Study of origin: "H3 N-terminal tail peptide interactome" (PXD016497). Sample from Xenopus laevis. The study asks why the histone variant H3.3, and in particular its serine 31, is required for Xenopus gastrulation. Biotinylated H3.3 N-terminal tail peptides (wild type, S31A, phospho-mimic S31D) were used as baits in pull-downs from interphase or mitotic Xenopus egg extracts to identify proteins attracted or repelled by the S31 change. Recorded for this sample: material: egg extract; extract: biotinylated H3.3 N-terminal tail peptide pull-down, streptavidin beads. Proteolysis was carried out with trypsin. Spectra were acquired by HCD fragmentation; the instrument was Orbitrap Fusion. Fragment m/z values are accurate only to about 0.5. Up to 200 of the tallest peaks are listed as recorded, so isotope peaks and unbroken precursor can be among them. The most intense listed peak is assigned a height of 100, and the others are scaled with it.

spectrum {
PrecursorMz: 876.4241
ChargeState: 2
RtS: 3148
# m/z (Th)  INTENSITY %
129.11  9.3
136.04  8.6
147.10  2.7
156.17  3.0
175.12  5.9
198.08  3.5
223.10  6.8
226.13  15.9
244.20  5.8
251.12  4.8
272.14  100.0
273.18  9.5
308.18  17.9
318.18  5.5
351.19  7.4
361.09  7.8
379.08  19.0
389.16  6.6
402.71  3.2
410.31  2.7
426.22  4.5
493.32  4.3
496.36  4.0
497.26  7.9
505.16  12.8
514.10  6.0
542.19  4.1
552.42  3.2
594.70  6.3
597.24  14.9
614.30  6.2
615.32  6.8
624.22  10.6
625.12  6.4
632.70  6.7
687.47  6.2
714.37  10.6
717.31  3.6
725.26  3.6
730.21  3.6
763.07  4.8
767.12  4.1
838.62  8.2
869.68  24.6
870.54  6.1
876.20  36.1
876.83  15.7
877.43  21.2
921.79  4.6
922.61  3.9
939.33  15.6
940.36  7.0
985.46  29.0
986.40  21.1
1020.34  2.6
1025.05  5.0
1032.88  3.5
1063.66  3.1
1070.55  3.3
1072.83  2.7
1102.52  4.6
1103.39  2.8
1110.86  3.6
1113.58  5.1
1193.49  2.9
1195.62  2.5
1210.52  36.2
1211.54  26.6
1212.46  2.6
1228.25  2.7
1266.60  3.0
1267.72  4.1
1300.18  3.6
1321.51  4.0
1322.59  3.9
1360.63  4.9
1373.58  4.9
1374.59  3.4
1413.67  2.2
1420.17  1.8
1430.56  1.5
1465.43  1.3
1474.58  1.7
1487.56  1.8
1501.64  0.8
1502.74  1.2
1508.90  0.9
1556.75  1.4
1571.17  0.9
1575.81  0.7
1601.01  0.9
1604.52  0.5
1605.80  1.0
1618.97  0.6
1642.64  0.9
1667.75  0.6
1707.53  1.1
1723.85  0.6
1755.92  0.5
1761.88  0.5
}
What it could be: {"SYGAYPQPYQPLDPR": "99%"}
Formula: C81H114N20O24
Theoretical neutral mass: 1750.8315 Da
Mass error: +1.2 ppm
Explained intensity: 47%
Bonds covered: 10 of 14
Observed mass: 1750.834 Da
Order not shown by the fragments: S1-Y2, P8-Y9, P11-D13
Fragment annotation: {"136.04": "Y immonium", "175.12": "y1", "223.10": "a2", "251.12": "b2", "272.14": "y2", "308.18": "b3", "351.19": "a4", "361.09": "b4-18", "379.08": "b4", "493.32": "y8^2", "514.10": "a5", "542.19": "b5", "597.24": "y5", "687.47": "y11^2", "725.26": "y6", "985.46": "y8", "986.40": "y8+i", "1113.58": "y9", "1193.49": "y10-17", "1210.52": "y10", "1211.54": "y10+i", "1373.58": "y11", "1374.59": "y11+i"}